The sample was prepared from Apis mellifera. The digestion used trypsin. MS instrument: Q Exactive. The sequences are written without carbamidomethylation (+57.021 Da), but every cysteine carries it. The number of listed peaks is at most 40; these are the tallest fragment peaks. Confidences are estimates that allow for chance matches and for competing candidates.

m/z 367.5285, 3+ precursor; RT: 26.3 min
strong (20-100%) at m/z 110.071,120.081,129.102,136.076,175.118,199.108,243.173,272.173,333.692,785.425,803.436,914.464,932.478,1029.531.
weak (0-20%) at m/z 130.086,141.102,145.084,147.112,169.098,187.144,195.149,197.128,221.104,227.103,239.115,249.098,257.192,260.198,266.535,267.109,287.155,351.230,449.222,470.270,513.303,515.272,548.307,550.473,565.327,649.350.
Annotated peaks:
ion	m/z
y1	175.118
y2	272.173
y4	565.327
y5 2+	333.692
y6	803.436
y7	932.478
y8	1029.531
y8 2+	515.272
b2	169.098
y4-NH3	548.307
y5-NH3	649.350
y6-H2O	785.425
y7-H2O	914.464
a2	141.102
int(PE-CO)	199.108
int(HT-H2O)	221.104
int(PE)	227.103
int(HT)	239.115
int(EH-H2O)	249.098
int(EH)	267.109
imm(H)	110.071
Peptide: APEHTHRPR
Est. probability: 99%
Mods: none; Molecular formula: C46H73N19O13; Mass error: +0.1 ppm; Protein: Uncharacterized protein LOC409805 isoform X1 (LOC409805, A0A7M7GQ12); Taxon: Apis mellifera; Observed mass: 1099.564 Da